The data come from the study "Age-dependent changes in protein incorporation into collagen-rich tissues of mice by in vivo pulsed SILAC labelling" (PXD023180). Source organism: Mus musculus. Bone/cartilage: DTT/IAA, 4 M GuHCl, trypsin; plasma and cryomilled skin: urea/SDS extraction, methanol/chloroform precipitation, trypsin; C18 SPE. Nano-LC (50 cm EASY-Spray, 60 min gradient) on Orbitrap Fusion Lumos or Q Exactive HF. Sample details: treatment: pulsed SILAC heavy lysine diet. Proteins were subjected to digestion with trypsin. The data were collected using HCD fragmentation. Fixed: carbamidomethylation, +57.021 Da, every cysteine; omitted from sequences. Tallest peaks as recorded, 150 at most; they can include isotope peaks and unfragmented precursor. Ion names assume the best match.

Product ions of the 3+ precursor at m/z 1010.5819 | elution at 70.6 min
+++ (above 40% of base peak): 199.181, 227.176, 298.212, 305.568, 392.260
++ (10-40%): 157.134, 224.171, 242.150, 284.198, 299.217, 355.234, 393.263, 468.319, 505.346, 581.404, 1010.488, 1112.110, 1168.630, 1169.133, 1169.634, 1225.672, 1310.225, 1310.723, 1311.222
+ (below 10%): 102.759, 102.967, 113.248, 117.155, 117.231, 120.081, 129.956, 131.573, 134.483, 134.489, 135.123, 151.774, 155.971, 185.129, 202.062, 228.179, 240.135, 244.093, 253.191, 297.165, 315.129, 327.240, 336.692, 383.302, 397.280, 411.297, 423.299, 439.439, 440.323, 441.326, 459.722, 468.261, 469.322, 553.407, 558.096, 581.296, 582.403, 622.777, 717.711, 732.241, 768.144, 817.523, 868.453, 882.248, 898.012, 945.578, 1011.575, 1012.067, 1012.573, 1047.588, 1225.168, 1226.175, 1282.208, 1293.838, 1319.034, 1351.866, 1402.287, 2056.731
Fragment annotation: 135.123: y1-H2O; 157.134: internal LA-CO; 185.129: internal LA; 199.181: a2; 224.171: y2; 227.176: b2; 228.179: b2 isotope; 240.135: internal PAA; 242.150: internal LQ; 244.093: internal NE; 284.198: internal IGL; 298.212: b3; 299.217: b3 isotope; 315.129: internal NEA; 355.234: internal LQI; 383.302: a4; 392.260: y4; 393.263: y4 isotope; 397.280: internal IGLI; 411.297: b4; 440.323: a5; 441.326: a5 isotope; 468.319: b5; 469.322: b5 isotope; 505.346: y5; 553.407: a6; 581.404: b6; 582.403: b6 isotope; 817.523: y8; 945.578: y9; 1168.630: y22++; 1169.133: y22++ isotope; 1169.634: y22++ 2nd isotope; 1225.168: y23++; 1225.672: y23++ isotope; 1226.175: y23++ 2nd isotope; 1293.838: y12; 1310.225: y25++; 1310.723: y25++ isotope; 1311.222: y25++ 2nd isotope; 1402.287: y27++
Best candidate: ILAIGLINEALDEGDAQK(+6.02)TLQALQIPAAK(+6.02)
Certainty: 0.90
Lower-ranked matches: nothing close
PTMs: a heavy SILAC label on K18 and a heavy SILAC label on K29; Formula: C122[13C]12H229N35O43; Theoretical neutral mass: 3028.7211 Da; Mass error: +0.9 ppm; Bonds covered: 12 of 28; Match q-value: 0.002; Source protein: Ras GTPase-activating-like protein IQGAP1 (Iqgap1, Q9JKF1); Position in protein: 539-567; Taxon: Mus musculus; Precursor neutral mass: 3028.724 Da